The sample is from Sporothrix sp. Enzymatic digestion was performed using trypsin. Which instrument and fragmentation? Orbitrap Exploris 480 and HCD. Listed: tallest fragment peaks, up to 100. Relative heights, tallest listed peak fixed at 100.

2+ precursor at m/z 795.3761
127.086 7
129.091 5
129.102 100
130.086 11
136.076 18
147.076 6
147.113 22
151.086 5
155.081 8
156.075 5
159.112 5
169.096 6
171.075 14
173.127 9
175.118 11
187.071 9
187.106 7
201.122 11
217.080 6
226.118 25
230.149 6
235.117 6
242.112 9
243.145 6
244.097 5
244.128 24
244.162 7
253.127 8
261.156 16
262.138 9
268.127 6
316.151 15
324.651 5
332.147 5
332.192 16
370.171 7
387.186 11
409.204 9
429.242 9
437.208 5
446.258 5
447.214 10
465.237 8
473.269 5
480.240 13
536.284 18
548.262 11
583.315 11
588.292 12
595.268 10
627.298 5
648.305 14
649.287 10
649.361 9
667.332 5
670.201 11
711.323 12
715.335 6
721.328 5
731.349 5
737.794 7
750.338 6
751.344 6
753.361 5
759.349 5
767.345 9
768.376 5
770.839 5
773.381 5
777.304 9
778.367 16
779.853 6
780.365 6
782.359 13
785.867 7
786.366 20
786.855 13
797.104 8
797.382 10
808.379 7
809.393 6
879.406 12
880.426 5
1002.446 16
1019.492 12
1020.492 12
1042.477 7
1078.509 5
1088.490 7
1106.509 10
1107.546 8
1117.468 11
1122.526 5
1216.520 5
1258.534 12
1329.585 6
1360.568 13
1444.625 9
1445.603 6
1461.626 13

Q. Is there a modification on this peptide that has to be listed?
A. No, nothing to report.

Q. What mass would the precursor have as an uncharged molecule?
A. Using (m/z − 1.00728) × 2, the mass is 1588.738 Da.

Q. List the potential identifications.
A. KTGSVDGYAYTDANK, 99%

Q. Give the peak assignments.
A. 129.10: y1-H2O, 130.09: y1-NH3, 136.08: imm Y, 147.11: y1, 230.15: b2, 243.15: y2-H2O, 244.13: y2-NH3, 261.16: y2, 332.19: y3, 447.21: y4, 473.27: b5, 548.26: y5, 588.29: b6, 627.30: b7-H2O, 711.32: y6, 782.36: y7, 786.37: precursor-H2O^2, 786.86: precursor-NH3^2, 808.38: b8, 879.41: b9, 1002.45: y9, 1042.48: b10, 1117.47: y10, 1216.52: y11, 1258.53: b12, 1329.59: b13, 1360.57: y13, 1444.63: y14-NH3, 1461.63: y14

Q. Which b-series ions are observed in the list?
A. b2, b5, b6, b8, b9, b10, b12 and b13.

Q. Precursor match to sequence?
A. Error in ppm: +0.5 (calculated m/z 795.3757).

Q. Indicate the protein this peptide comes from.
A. Iso-1-cytochrome c (CYC1, A0ABP0C628, Sporothrix eucalyptigena), residues 44 to 58; number of other genes with the same peptide: 1.